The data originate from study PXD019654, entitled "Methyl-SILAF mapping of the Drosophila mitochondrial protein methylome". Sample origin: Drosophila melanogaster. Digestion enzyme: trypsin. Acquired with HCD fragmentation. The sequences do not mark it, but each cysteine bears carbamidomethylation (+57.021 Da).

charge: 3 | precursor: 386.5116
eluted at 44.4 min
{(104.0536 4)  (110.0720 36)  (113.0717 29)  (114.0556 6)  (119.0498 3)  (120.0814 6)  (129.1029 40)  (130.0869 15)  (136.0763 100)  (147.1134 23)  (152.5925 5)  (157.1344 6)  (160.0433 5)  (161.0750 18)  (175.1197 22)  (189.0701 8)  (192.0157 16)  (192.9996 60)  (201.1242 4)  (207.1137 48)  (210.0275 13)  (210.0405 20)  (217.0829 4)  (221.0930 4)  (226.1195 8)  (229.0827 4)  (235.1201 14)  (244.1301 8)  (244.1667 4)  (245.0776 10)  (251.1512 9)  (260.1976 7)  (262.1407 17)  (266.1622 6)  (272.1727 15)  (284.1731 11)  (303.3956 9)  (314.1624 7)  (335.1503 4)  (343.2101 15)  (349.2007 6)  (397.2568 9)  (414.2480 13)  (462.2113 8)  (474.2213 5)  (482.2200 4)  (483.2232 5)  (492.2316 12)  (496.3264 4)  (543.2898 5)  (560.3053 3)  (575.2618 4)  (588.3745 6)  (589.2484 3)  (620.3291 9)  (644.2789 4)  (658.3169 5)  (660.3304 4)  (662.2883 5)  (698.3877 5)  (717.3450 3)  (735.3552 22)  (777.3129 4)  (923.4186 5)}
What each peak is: 147.1134 (y1); 262.1407 (y2); 492.2316 (y4); 620.3291 (y5); 735.3552 (y6); 923.4186 (y8); 462.2113 (y8^2); 129.1029 (y1-18); 130.0869 (y1-17); 244.1301 (y2-18); 474.2213 (y4-18); 717.3450 (y6-18); 207.1137 (a2); 104.0536 (immonium M); 136.0763 (immonium Y)
Possible peptides:
#1 AYGMDKTEDK (prob. 0.99)
Mods: none; Formula: C48H76N12O19S; Monoisotopic mass: 1156.5070 Da; Error: +5.1 ppm; Intensity explained: 40%; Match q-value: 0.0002; Source protein: Heat shock 70 kDa protein cognate 5 (Hsc70-5, P29845); Order not fixed by the main ion series: A1-Y2, G3-M4, T7-E8